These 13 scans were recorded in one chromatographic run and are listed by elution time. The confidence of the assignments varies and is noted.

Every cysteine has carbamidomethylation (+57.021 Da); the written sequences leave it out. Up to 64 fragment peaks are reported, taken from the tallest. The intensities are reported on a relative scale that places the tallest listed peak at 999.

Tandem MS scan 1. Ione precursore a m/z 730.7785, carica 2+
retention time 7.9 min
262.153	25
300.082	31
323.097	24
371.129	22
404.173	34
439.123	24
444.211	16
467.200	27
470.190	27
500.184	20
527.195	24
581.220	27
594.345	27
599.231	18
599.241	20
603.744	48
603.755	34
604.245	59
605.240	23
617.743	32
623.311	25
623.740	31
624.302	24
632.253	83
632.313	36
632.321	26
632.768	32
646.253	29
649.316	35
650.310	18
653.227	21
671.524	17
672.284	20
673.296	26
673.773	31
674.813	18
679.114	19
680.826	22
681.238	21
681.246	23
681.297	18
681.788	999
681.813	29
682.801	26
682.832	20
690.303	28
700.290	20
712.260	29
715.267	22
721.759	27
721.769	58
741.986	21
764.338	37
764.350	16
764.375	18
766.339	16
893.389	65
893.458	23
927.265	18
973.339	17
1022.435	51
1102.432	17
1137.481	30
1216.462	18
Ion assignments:
712.260: y4
581.220: b4
681.788: p-H3PO4++
721.769: p-H2O++
What it could be:
1) YHS[Phospho]LAPMY[Phospho]YR | 35%
2) YHS[Phospho]LAPMYY[Phospho]R | 20%
Neutral mass: 1459.542 Da

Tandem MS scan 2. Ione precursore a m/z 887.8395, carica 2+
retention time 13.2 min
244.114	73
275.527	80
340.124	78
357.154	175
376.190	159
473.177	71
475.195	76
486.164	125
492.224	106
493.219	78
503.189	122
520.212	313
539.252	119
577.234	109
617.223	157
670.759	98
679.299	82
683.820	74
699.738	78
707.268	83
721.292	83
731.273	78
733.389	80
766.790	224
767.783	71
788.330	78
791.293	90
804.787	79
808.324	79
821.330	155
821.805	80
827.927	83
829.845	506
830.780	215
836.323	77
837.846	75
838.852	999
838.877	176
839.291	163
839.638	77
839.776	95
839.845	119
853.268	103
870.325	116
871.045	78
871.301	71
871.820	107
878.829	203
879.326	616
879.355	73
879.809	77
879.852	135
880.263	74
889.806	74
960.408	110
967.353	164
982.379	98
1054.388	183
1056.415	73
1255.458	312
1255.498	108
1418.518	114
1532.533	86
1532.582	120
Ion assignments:
376.190: y4
967.353: y9
1054.388: y10
1255.458: y13
1418.518: y14
1532.582: y16
766.790: y16++
357.154: b4
520.212: b5
577.234: b6
721.292: b8
808.324: b9
982.379: b11
821.805: y17-H2O++
340.124: b4-NH3
503.189: b5-NH3
617.223: b7-NH3
791.293: b9-NH3
492.224: a5
838.852: p-H3PO4++
878.829: p-H2O++
879.326: p-NH3++
What it could be:
1) NQGGYGGSSSSSSY[Phospho]GSGR | 40%
2) NQGGYGGSSSSSS[Phospho]YGSGR | 20%
3) NQGGYGGSSSSS[Phospho]SYGSGR | 20%
4) NQGGYGGSSSS[Phospho]SSYGSGR | 5%
Neutral mass: 1773.664 Da

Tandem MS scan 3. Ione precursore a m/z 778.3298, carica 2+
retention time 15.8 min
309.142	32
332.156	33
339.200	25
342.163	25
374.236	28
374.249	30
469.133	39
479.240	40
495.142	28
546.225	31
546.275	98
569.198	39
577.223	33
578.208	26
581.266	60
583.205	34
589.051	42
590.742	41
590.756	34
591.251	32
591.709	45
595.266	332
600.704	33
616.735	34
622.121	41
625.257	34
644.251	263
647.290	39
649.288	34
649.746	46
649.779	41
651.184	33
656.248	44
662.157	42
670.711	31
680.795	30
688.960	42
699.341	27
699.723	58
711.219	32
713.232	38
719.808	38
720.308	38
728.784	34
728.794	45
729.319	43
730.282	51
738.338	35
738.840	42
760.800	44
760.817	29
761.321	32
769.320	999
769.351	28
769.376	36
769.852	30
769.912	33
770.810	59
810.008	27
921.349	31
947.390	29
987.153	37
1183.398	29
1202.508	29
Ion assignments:
374.236: y3
947.390: y7
649.288: y10++
591.709: b9++
590.742: y9-H2O++
591.251: b5-H2O
583.205: b9-NH3++
769.320: p-H2O++
495.142: NHY[Phospho] internal
What it could be:
1) EEVNHY[Phospho]SNEINK | 65%
2) EEVNHYS[Phospho]NEINK | 20%
Neutral mass: 1554.645 Da

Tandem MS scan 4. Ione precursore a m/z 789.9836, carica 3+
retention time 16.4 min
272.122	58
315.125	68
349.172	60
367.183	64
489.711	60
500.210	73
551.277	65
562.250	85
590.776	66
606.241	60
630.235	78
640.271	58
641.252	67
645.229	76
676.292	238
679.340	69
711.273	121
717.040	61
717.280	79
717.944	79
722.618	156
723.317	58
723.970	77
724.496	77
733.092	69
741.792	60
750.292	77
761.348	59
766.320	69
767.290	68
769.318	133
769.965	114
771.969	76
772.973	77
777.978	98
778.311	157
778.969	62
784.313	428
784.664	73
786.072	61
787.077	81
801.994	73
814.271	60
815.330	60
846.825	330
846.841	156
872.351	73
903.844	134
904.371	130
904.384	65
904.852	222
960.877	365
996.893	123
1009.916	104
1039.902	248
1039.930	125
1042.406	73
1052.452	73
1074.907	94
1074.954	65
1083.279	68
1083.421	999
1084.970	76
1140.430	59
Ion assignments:
489.711: y7++
846.825: y12++
903.844: y13++
960.877: y14++
1039.902: y16++
1083.421: y17++
722.618: y17+++
562.250: b6
676.292: b7
1074.907: y17-NH3++
272.122: b3-H2O
784.313: p-NH3+++
What it could be:
1) TTSSANNPNLM[Oxidation]Y[Phospho]QDECDRR | 90%
Calculated monoisotopic mass: 2366.9257 Da
Matched intensity: 43%
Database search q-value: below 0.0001
Neutral mass: 2366.929 Da
Order not fixed by the main ion series: S4-A5, P8-Y12, Q13-R19

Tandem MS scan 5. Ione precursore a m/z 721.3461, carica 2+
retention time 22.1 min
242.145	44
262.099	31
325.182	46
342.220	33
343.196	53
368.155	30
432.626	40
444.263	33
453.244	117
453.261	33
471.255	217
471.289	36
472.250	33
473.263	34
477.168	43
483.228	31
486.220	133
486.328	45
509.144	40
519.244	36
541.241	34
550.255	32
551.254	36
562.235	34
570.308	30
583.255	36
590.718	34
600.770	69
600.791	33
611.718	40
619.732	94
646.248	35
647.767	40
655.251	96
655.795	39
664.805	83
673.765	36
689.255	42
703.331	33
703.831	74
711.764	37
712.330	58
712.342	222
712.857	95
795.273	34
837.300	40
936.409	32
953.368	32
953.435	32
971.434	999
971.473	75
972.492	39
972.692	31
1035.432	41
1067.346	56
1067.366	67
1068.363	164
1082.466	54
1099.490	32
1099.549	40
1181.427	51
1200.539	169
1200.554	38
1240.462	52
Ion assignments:
971.434: y8
486.220: y8++
1099.490: y9
550.255: y9++
1200.539: y10
600.770: y10++
664.805: y11++
242.145: b2
343.196: b3
471.255: b4
953.435: y8-H2O
1082.466: y9-NH3
541.241: y9-H2O++
655.795: y11-H2O++
325.182: b3-H2O
453.244: b4-H2O
1035.432: b9-H2O
712.342: p-H2O++
What it could be:
1) IQTQPGY[Phospho]ANTLR | 90%
Calculated monoisotopic mass: 1440.6762 Da
Matched intensity: 53%
Neutral mass: 1440.678 Da
Order not fixed by the main ion series: P5-R12

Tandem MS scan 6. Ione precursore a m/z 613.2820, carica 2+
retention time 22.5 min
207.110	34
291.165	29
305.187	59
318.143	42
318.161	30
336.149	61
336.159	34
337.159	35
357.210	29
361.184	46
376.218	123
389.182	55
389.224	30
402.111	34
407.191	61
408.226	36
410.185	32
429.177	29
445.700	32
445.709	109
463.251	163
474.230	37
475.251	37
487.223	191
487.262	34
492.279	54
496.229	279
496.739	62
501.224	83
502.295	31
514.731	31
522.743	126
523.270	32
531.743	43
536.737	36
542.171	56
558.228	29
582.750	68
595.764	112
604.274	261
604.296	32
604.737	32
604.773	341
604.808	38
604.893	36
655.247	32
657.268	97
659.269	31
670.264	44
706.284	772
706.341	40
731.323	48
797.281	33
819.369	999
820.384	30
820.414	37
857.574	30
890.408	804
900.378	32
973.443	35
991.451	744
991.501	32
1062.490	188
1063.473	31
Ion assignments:
305.187: y3
376.218: y4
463.251: y5
706.284: y6
819.369: y7
410.185: y7++
890.408: y8
445.709: y8++
991.451: y9
496.229: y9++
1062.490: y10
531.743: y10++
336.159: b3
407.191: b4
973.443: y9-H2O
487.223: y9-H2O++
522.743: y10-H2O++
318.143: b3-H2O
389.182: b4-H2O
207.110: a2
604.274: p-H2O++
604.773: p-NH3++
What it could be:
1) YATALY[Phospho]SAASK | 99%
Calculated monoisotopic mass: 1224.5428 Da
Matched intensity: 76%
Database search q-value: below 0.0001
Neutral mass: 1224.549 Da
Order not fixed by the main ion series: A9-K11

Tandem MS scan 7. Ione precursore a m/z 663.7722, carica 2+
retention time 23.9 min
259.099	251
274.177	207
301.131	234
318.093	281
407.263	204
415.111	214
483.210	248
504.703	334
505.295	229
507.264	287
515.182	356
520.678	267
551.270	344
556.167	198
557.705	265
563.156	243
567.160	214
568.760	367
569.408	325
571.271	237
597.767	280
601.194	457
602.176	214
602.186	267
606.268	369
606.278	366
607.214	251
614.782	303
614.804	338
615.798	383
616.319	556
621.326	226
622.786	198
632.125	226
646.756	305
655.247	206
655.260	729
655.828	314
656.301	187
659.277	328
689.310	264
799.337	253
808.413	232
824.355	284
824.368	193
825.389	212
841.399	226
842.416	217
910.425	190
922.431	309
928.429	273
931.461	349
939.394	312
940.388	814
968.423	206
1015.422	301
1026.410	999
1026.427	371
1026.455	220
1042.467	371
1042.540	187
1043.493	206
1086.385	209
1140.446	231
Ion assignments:
824.355: y7
939.394: y8
1026.410: y9
1140.446: y10
301.131: b2
841.399: y8-H3PO4
928.429: y9-H3PO4
504.703: y9-H2O++
1042.467: y10-H3PO4
601.194: b5-NH3
614.782: p-H3PO4++
655.260: p-NH3++
318.093: SDD internal
What it could be:
1) WNSDDLNAS[Phospho]PK | 90%
Calculated monoisotopic mass: 1325.5289 Da
Matched intensity: 26%
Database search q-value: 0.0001
Neutral mass: 1325.530 Da
Order not fixed by the main ion series: D5-K11

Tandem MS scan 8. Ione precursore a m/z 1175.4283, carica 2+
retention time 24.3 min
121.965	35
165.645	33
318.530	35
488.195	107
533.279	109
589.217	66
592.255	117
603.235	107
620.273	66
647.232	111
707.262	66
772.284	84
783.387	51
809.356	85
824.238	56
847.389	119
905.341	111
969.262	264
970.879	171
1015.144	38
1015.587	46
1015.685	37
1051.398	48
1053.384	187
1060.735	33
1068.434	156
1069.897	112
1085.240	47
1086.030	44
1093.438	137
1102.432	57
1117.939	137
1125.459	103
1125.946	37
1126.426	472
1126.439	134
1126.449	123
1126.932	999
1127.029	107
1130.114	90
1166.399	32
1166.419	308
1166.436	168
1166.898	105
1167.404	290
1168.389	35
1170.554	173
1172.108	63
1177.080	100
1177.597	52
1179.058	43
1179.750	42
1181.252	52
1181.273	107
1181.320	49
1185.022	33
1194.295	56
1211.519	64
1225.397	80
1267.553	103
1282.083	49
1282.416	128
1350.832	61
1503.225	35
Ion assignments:
589.217: y5
1225.397: y13
1282.416: y14
905.341: b10
1068.434: b11
1125.459: b12
772.284: y8-H3PO4
1051.398: b11-NH3
1126.439: p-H3PO4++
1166.419: p-H2O++
1166.898: p-NH3++
What it could be:
1) NMGGPYGGGNYGPGGSGGS[Phospho]GGY[Phospho]GGR | 55%
2) NMGGPYGGGNYGPGGS[Phospho]GGSGGY[Phospho]GGR | 5%
Neutral mass: 2348.842 Da

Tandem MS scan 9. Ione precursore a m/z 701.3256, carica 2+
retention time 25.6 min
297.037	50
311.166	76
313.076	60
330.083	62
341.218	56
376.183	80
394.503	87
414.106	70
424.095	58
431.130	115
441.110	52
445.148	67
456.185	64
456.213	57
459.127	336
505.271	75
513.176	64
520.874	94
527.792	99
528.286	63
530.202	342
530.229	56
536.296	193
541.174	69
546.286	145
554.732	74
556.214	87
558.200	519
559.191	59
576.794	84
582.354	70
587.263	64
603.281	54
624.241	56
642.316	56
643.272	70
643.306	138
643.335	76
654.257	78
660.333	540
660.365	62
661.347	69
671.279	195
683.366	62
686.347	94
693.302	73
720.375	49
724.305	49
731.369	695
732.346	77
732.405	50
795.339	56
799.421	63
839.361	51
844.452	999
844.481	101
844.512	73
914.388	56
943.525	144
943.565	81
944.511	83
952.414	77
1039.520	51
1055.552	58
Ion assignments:
376.183: y3
546.286: y5
660.333: y6
731.369: y7
844.452: y8
943.525: y9
536.296: y10++
459.127: b3
558.200: b4
671.279: b5
528.286: y5-H2O
642.316: y6-H2O
643.306: y6-NH3
441.110: b3-H2O
541.174: b4-NH3
654.257: b5-NH3
724.305: b6-H2O
431.130: a3
530.202: a4
341.218: QVL internal
What it could be:
1) Y[Phospho]SQVLANGLDNK | 99%
Calculated monoisotopic mass: 1400.6337 Da
Matched intensity: 62%
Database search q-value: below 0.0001
Neutral mass: 1400.637 Da
Order not fixed by the main ion series: Y1-S2, G8-L9, D10-K12

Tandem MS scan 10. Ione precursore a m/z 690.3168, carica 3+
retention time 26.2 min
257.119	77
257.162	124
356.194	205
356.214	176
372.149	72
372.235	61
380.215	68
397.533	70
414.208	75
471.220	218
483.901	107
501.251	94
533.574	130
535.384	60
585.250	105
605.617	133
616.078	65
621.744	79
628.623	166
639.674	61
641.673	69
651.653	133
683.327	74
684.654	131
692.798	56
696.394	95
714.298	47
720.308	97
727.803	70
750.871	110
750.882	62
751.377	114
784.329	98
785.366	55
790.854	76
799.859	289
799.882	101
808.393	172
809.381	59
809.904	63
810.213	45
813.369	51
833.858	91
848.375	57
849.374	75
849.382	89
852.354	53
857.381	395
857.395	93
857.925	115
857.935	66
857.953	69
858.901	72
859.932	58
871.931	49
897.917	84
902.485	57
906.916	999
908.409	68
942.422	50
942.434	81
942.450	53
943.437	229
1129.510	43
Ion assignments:
696.394: y6
1129.510: y9
799.859: y14++
857.381: y15++
906.916: y16++
942.434: y17++
628.623: y17+++
356.194: b5
471.220: b6
902.485: y8-H3PO4
750.871: y14-H3PO4++
790.854: y14-H2O++
808.393: y15-H3PO4++
848.375: y15-H2O++
857.925: y16-H3PO4++
897.917: y16-H2O++
751.377: y14-H3PO4++ isotope
What it could be:
1) GGAAVDPDSGLEHS[Phospho]AHVLEK | 90%
Calculated monoisotopic mass: 2067.9263 Da
Matched intensity: 46%
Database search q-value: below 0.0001
Neutral mass: 2067.929 Da
Order not fixed by the main ion series: G1-A3, P7-L11, E12-S14, A15-K20

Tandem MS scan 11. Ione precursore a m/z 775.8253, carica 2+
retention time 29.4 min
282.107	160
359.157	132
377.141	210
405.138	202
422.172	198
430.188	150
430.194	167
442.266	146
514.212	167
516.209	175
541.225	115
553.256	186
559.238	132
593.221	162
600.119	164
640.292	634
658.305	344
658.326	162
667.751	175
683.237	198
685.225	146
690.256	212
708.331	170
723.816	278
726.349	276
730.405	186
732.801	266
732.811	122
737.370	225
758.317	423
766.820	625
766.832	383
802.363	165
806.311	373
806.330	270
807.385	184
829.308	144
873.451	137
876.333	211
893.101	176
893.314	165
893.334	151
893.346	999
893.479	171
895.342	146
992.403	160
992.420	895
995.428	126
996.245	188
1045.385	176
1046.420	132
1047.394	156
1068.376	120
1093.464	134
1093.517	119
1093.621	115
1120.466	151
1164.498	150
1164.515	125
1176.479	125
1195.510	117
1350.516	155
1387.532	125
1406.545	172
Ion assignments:
806.311: y6
893.346: y7
992.420: y8
1093.464: y9
1164.498: y10
559.238: b6
658.305: b7
802.363: b9
1045.385: b10
876.333: y7-NH3
282.107: b3-H2O
541.225: b6-H2O
640.292: b7-H2O
766.820: p-H2O++
What it could be:
1) SPDSATVSGY[Phospho]DIMK | 99%
Calculated monoisotopic mass: 1549.6371 Da
Matched intensity: 36%
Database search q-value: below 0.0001
Neutral mass: 1549.636 Da
Order not fixed by the main ion series: S1-S4, D11-K14

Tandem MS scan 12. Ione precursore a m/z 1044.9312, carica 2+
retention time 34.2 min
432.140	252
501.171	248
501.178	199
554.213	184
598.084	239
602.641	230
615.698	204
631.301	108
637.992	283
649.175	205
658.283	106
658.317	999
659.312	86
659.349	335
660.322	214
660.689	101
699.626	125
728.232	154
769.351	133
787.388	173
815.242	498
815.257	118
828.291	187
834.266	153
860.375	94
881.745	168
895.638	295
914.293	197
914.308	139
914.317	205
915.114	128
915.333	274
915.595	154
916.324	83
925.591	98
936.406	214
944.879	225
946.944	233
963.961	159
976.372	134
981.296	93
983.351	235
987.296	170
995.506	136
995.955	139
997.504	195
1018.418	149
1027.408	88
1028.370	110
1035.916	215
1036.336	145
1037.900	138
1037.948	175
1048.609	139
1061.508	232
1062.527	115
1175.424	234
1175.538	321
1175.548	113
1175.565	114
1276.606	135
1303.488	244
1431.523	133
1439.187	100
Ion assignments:
658.317: y6
1061.508: y9
1175.548: y10
944.879: y15++
501.171: b4
815.242: b6
914.308: b7
1028.370: b8
1175.424: b9
1303.488: b10
1431.523: b11
769.351: y7-NH3
995.955: p-H3PO4++
1035.916: p-H2O++
What it could be:
1) SLGY[Phospho]AY[Phospho]VNFQQPADAER | 99%
Calculated monoisotopic mass: 2087.8391 Da
Matched intensity: 30%
Neutral mass: 2087.848 Da
Order not fixed by the main ion series: S1-L2, G3-Y4, A5-Y6, P12-R17

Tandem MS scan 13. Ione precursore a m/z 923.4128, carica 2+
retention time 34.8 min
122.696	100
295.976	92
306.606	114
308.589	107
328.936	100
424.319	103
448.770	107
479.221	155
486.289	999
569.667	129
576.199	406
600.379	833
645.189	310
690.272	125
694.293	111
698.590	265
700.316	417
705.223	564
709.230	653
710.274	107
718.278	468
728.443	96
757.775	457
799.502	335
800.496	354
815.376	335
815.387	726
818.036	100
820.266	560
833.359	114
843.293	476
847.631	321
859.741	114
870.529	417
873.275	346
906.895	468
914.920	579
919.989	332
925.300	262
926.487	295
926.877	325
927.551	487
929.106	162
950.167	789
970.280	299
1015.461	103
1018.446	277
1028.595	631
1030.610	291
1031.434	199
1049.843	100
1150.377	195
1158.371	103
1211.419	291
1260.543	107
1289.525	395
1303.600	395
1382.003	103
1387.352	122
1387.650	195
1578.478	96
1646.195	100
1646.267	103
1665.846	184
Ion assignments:
486.289: y4
799.502: y7
870.529: y8
927.551: y9
1028.595: y10
815.376: y15++
What it could be:
1) SEGGEDY[Phospho]TGATVIEPLK | 80%
2) S[Phospho]EGGEDYTGATVIEPLK | 10%
Neutral mass: 1844.811 Da

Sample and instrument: This sample is of Homo sapiens origin. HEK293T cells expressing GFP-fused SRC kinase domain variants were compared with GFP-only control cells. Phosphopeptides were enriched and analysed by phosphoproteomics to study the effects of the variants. The sample: strain: HEK293T; material: cell lysate; extract: TiO2 phosphopeptide enrichment. The protease here was trypsin.